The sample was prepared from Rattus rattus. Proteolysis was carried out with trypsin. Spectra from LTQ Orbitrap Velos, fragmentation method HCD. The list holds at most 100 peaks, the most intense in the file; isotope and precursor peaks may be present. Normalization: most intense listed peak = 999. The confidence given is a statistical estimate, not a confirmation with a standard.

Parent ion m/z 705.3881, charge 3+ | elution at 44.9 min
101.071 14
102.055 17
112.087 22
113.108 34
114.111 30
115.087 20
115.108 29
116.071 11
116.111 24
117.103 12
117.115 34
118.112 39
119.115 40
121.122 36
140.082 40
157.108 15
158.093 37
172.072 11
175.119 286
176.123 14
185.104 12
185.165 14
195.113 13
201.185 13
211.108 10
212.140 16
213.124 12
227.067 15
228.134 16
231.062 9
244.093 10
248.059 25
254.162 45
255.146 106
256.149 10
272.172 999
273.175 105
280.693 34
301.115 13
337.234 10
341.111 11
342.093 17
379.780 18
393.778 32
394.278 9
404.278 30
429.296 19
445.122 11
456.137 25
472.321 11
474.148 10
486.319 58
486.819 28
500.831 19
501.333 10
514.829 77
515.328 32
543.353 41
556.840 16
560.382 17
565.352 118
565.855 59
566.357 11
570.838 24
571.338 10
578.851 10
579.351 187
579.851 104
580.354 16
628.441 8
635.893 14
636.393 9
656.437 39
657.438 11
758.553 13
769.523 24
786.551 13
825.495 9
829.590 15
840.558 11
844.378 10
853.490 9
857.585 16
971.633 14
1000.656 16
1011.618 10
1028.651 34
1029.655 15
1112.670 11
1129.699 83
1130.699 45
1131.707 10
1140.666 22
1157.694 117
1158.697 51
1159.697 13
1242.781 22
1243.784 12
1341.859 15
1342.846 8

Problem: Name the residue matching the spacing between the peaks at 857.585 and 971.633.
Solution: The distance between the peaks is 114.048, which fits the residue mass of asparagine (N), 114.043.

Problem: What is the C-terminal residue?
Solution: R, arginine.

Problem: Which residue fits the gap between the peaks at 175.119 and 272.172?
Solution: It works out to 97.053, which fits proline (P) (residue mass 97.053).

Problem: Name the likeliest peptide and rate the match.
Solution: [iTRAQ8plex]-VRILANGEIVQDDDPR
Posterior probability: 0.99

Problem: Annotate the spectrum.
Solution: 101.071 Q immonium, 102.055 E immonium, 112.087 R-NH3 immonium, 113.108 tag reporter, 114.111 tag reporter, 115.108 tag reporter, 116.111 tag reporter, 117.103 tag reporter, 117.115 tag reporter, 118.112 tag reporter, 119.115 tag reporter, 121.122 tag reporter, 157.108 y1-H2O, 158.093 y1-NH3, 172.072 int. NG, 175.119 y1, 176.123 y1 isotope, 228.134 int. VQ, 231.062 int. DD, 244.093 int. QD, 254.162 y2-H2O, 255.146 y2-NH3, 256.149 y2-NH3 isotope, 272.172 y2, 273.175 y2 isotope, 280.693 b2++, 301.115 int. NGE, 337.234 b3++, 393.778 b4++, 394.278 b4++ isotope, 404.278 b1, 429.296 b5++, 474.148 int. QDDD, 486.319 b6++, 486.819 b6++ isotope, 514.829 b7++, 515.328 b7++ isotope, 543.353 b2-NH3, 560.382 b2, 570.838 b8-NH3++, 571.338 b8-NH3++ isotope, 579.351 b8++, 579.851 b8++ isotope, 580.354 b8++ 2nd isotope, 635.893 b9++, 636.393 b9++ isotope, 656.437 b3-NH3, 657.438 b3-NH3 isotope, 758.553 a4, 769.523 b4-NH3, 786.551 b4, 829.590 a5, 840.558 b5-NH3, 844.378 y7, 857.585 b5, 971.633 b6, 1000.656 a7, 1011.618 b7-NH3, 1028.651 b7, 1029.655 b7 isotope, 1129.699 a8, 1130.699 a8 isotope, 1131.707 a8 2nd isotope, 1140.666 b8-NH3, 1157.694 b8, 1158.697 b8 isotope, 1159.697 b8 2nd isotope

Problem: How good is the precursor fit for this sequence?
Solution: Error in ppm: -0.5 (calculated m/z 705.3884).

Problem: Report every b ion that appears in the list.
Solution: b1, b2, b3, b4, b5, b6, b7, b8 and b9.

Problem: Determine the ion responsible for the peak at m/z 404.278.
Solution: m/z 404.278 is identified as b1, representing the first residue (V), charge 1+.

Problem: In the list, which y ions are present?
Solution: y1, y2 and y7.